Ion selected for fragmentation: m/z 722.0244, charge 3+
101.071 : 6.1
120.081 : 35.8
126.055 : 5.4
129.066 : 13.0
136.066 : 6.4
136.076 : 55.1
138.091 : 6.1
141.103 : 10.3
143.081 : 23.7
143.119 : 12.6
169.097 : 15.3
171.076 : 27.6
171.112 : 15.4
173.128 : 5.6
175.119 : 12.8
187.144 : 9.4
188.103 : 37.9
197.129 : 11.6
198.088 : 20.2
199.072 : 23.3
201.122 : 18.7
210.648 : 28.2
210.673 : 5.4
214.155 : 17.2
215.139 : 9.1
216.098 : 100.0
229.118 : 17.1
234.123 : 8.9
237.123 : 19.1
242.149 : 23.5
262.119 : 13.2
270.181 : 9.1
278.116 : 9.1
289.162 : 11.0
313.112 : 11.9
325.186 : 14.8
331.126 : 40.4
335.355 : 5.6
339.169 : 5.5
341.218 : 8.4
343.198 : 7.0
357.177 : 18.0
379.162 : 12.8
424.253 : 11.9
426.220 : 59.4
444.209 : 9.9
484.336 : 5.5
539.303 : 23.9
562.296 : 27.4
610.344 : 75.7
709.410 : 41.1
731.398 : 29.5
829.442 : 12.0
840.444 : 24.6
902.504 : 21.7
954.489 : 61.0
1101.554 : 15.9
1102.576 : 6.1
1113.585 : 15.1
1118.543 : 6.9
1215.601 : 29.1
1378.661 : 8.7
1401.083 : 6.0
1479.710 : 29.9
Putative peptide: NTDLQITYNFNMVAIHNR (confidence 0.99)
Elemental formula: C94H146N28O29S | Calculated mass: 2163.0531 Da | Error: -0.8 ppm | Explained intensity: 73% | Backbone bonds with an ion: 15 of 17 | From protein: DNA topoisomerase 4 subunit A (parC, Q45066) | Protein positions: 321-338 | Organism: Bacillus subtilis | Neutral mass: 2163.051 Da
Assignments:
| m/z | ion |
|---|---|
| 101.071 | imm(Q) |
| 120.081 | imm(F) |
| 136.076 | imm(Y) |
| 143.119 | VA-CO internal |
| 171.112 | VA internal |
| 175.119 | y1 |
| 187.144 | IT-CO internal |
| 188.103 | a2 |
| 197.129 | IT-H2O internal |
| 198.088 | b2-H2O |
| 199.072 | b2-NH3 |
| 201.122 | DL-CO internal |
| 214.155 | LQ-CO internal |
| 215.139 | IT internal |
| 216.098 | b2 |
| 229.118 | DL internal |
| 234.123 | NF-CO internal |
| 242.149 | LQ internal |
| 262.119 | NF internal |
| 289.162 | y2 |
| 313.112 | b3-H2O |
| 325.186 | QIT-H2O internal |
| 331.126 | b3 |
| 343.198 | QIT internal |
| 357.177 | DLQ internal |
| 379.162 | TYN internal |
| 426.220 | y3 |
| 444.209 | b4 |
| 539.303 | y4 |
| 610.344 | y5 |
| 709.410 | y6 |
| 840.444 | y7 |
| 954.489 | y8 |
| 1101.554 | y9 |
| 1215.601 | y10 |
| 1378.661 | y11 |
| 1479.710 | y12 |

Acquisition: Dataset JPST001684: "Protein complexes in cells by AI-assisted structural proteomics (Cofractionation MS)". organism=Bacillus subtilis subsp. subtilis str. 168. The sample: strain: 168. Proteolysis was carried out with trypsin. Instrument of acquisition: Q Exactive.